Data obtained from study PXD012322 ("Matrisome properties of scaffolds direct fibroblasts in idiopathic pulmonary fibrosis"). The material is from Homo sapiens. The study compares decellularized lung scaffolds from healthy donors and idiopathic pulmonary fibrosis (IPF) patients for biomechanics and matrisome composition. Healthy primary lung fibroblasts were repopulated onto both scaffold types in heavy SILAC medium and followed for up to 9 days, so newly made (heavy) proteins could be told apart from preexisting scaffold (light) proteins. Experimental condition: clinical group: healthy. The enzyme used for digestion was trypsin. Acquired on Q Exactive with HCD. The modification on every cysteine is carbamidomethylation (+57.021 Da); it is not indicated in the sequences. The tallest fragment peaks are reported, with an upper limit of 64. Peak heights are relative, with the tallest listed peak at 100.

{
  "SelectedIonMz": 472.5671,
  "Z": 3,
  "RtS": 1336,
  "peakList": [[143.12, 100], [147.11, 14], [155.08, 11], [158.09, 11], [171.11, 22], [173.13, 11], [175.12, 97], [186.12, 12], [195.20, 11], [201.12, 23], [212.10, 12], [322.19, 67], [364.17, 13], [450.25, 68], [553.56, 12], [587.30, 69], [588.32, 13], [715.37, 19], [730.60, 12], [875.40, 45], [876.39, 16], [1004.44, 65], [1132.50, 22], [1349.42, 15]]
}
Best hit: LGIQECQHQFR, weak, 50%; IGIQECQHQFR, weak, 50%
Labelled peaks, taking the likeliest candidate: 175.12 y1, 322.19 y2, 450.25 y3, 587.30 y4, 715.37 y5, 875.40 y6, 1004.44 y7, 1132.50 y8, 171.11 b2, 158.09 y1-NH3, 143.12 a2